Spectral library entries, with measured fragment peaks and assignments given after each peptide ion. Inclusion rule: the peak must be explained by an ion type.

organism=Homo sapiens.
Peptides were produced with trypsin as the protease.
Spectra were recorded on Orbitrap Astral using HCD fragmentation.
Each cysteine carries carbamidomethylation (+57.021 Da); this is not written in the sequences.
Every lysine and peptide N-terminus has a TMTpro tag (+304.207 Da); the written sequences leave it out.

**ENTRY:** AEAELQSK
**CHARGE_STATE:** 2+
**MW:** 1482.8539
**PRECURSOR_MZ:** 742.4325
mz,Abund,ion
305.2150,32,whole tag
348.2557,24,a1
376.2506,47,b1
451.3202,41,y1
505.2953,55,b2
538.3476,47,y2
576.3303,23,b3
666.4136,48,y3
677.3798,26,a4
705.3715,100,b4
818.4602,41,b5
890.5258,15,y5-H2O
946.5205,36,b6
1015.5302,20,b7-H2O
1108.6086,12,y7
Confidence: high, 99%

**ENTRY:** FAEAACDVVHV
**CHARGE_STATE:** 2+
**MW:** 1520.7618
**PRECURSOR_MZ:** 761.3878
mz,Abund,ion
110.0708,94,immonium H
237.1342,46,y2-H2O
255.1440,86,y2
276.0653,15,internal-CD
305.2144,9,whole tag
336.2017,16,y3-H2O
354.2130,11,y3
424.2859,12,a1
452.2837,30,b1
523.3190,26,b2
624.3662,16,a3
652.3626,41,b3
702.8462,8,b10++
723.3990,38,b4
794.4336,36,b5
954.4665,16,b6
1069.4945,100,b7
1168.5629,25,b8
Confidence: high, 99%

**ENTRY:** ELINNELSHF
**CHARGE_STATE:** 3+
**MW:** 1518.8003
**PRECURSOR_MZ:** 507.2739
mz,Abund,ion
110.0709,42,immonium H
120.0802,5,immonium F
197.1039,3,internal-SH-CO
225.0977,23,internal-SH
228.1334,5,internal-IN
229.0943,9,internal-NN
285.1327,4,y2-H2O
303.1447,25,y2
338.1815,3,internal-LSH
358.1352,5,internal-NNE
390.1756,21,y3
406.2627,4,a1
434.2559,70,b1
485.2498,5,y4-H2O
503.2577,6,y4
519.3444,5,a2
529.3316,10,b2-H2O
547.3378,100,b2
642.4131,4,b3-H2O
660.4219,11,b3
746.3421,8,y6
774.4717,3,b4
860.3907,4,y7
Confidence: high, 99%

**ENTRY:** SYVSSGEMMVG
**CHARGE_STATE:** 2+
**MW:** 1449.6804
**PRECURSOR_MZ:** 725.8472
mz,Abund,ion
136.0775,4,immonium Y
175.1079,13,y2
187.0701,23,internal-GE
203.1208,12,internal-MV-CO
231.1154,5,internal-MV
263.0872,4,internal-MM
361.1338,6,internal-SSGE
392.2476,11,b1
527.3138,6,a2
537.2971,5,b2-H2O
555.3098,45,b2
626.3862,13,a3
654.3768,66,b3
723.3977,6,b4-H2O
741.4125,18,b4
828.4412,28,b5
885.4585,24,b6
1014.5038,100,b7
1276.6058,6,b9
Confidence: high, 99%